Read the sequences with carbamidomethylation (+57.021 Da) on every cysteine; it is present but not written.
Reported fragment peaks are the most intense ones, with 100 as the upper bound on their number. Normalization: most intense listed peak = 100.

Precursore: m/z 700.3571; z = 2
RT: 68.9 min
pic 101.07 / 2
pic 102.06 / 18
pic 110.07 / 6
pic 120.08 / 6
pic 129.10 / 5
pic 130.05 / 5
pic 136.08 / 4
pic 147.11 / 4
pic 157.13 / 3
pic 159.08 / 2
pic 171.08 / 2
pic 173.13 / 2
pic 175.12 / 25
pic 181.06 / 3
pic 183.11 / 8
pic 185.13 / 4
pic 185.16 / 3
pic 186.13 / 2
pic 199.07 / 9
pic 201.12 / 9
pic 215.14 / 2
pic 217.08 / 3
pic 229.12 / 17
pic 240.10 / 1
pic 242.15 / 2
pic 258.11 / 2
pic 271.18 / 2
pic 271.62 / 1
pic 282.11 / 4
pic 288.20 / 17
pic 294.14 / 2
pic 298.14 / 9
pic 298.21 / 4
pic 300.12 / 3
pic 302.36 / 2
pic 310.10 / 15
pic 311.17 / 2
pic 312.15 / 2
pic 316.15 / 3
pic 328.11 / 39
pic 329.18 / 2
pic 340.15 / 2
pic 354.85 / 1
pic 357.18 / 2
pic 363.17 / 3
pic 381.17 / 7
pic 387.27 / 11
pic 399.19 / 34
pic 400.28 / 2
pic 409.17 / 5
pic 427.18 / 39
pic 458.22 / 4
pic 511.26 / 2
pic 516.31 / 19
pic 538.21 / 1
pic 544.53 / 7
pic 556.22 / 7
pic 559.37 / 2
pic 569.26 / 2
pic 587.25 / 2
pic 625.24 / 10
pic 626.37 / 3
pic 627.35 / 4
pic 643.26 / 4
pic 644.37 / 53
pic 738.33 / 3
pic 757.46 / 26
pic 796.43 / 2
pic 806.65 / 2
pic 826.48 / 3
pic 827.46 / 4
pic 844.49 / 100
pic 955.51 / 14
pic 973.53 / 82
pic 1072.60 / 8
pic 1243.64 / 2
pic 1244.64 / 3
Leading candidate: (pyro)-QSEVESIQEVLR, almost certain
Mods: cyclisation to pyroglutamate on the N-terminus
Error: +0.4 ppm
Intensity explained: 86%
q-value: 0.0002
Neutral mass: 1398.700 Da
Order taken from the database: Q1-S2
Peak labels: 175.12 (y1), 288.20 (y2), 387.27 (y3), 516.31 (y4), 644.37 (y5), 757.46 (y6), 844.49 (y7), 973.53 (y8), 1072.60 (y9), 199.07 (b2), 328.11 (b3), 427.18 (b4), 556.22 (b5), 643.26 (b6), 271.18 (y2-NH3), 627.35 (y5-NH3), 826.48 (y7-H2O), 827.46 (y7-NH3), 955.51 (y8-H2O), 181.06 (b2-H2O), 310.10 (b3-H2O), 409.17 (b4-H2O), 538.21 (b5-H2O), 625.24 (b6-H2O), 738.33 (b7-H2O), 171.08 (a2), 300.12 (a3), 399.19 (a4), 173.13 (int(SI-CO)), 183.11 (int(SI-H2O)), 201.12 (int(SI)), 217.08 (int(SE)), 229.12 (int(EV)), 240.10 (int(QE-H2O)), 242.15 (int(IQ)), 258.11 (int(QE)), 298.14 (int(SEV-H2O)), 311.17 (int(SIQ-H2O)), 316.15 (int(SEV)), 329.18 (int(SIQ)), 357.18 (int(QEV)), 458.22 (int(ESIQ)), 101.07 (immonium Q), 102.06 (immonium E)

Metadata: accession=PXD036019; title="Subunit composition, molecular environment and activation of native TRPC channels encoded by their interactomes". The study's record names Mus musculus and Rattus norvegicus. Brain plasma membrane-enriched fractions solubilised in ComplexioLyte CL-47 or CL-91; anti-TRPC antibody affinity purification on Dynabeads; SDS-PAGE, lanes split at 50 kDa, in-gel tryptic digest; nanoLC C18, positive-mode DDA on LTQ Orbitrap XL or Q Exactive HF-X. Experimental condition: material: brain plasma membrane-enriched fraction; genotype: TRPC1 knockout; treatment: affinity purification with anti-TRPC1 antibodies (1A+1B); extract: solubilised in ComplexioLyte CL-91. Protease: trypsin.